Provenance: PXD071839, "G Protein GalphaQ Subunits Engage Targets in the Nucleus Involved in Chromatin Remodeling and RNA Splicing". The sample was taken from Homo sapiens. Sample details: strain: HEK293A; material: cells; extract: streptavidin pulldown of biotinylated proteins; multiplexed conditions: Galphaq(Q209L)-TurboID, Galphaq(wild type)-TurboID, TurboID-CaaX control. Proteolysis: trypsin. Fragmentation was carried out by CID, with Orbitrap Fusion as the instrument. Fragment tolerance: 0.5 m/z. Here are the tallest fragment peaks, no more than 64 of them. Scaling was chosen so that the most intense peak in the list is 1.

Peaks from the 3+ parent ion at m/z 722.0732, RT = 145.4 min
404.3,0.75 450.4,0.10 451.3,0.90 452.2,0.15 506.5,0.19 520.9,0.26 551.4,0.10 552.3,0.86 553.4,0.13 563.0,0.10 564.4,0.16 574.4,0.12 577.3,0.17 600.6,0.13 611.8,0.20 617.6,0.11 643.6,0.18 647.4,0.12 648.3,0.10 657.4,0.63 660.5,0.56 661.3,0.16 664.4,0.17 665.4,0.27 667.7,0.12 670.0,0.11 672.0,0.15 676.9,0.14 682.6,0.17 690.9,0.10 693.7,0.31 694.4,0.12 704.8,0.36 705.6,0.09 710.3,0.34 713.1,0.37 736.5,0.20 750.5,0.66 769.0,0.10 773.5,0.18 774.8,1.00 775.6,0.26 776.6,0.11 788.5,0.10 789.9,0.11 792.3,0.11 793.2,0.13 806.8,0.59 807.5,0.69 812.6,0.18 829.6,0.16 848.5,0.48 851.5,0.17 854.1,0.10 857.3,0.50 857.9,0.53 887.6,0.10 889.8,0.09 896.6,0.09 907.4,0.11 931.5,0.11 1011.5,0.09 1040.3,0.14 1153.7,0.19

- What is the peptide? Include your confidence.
  [TMTpro]-HQLDEIIC[Carbamidomethyl]WLTK[TMTpro]
Certainty: firm, 99%

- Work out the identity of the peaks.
  451.3 y1, 452.2 y1 M+1, 520.9 b6 2+, 552.3 y2, 553.4 y2 M+1, 563.0 y6 2+, 577.3 b7 2+, 657.4 b8 2+, 665.4 y3, 750.5 b9 2+, 806.8 b10 2+, 848.5 b11-H2O 2+, 851.5 y4, 857.9 b11 2+, 1011.5 y5, 1153.7 b7